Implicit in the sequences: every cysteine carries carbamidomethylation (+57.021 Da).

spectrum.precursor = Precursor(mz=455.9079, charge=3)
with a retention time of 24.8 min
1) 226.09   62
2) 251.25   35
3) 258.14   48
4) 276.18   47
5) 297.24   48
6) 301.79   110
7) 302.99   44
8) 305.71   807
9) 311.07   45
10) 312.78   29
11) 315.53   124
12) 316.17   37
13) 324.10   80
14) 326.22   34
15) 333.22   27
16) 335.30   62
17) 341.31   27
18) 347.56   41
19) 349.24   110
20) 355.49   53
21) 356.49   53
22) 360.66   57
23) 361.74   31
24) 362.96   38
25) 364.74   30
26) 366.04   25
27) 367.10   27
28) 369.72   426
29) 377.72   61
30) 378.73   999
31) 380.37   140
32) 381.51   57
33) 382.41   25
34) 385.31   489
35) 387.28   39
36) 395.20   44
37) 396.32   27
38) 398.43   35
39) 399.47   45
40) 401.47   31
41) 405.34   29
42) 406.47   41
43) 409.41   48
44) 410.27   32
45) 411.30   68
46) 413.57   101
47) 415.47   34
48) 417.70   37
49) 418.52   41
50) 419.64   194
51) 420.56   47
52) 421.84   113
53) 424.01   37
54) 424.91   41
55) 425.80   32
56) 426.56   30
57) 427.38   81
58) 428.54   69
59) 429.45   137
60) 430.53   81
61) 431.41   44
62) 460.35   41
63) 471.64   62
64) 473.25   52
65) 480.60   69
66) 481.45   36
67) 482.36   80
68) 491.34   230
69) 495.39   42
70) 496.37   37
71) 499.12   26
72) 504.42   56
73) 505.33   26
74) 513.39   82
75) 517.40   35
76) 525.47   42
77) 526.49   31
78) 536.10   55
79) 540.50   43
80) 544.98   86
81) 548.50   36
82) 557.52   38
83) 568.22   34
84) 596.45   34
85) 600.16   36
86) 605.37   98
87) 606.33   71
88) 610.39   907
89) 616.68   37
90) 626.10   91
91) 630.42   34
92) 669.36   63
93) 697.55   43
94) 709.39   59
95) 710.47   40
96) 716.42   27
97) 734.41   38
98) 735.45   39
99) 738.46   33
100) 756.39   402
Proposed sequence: GPRPCTSPQPLR (high)
PTMs: only the fixed ones
Formula: C57H96N20O17S
Share of listed intensity explained: 53%
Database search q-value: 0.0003
Measured neutral mass: 1364.702 Da
Order not fixed by the main ion series: G1-C5, P10-R12
Fragment assignments: 305.71 [y5++] | 349.24 [y6++] | 369.72 [b7-H2O++] | 378.73 [b7++] | 380.37 [a4+] | 385.31 [y3+] | 427.38 [b8++] | 482.36 [b9-H2O++] | 491.34 [b9++] | 513.39 [y4+] | 568.22 [b5+] | 610.39 [y5+] | 669.36 [b6+] | 756.39 [b7+]

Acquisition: The study covers Mus musculus and Rattus norvegicus. Conditions of this sample: material: brain membrane fraction; treatment: affinity purification with anti-CAC1E; method: Orbitrap Elite, CID top10. Cleavage enzyme: trypsin. The experiment used CID for fragmentation. Fragments were measured at unit resolution, so match them within 0.5 m/z.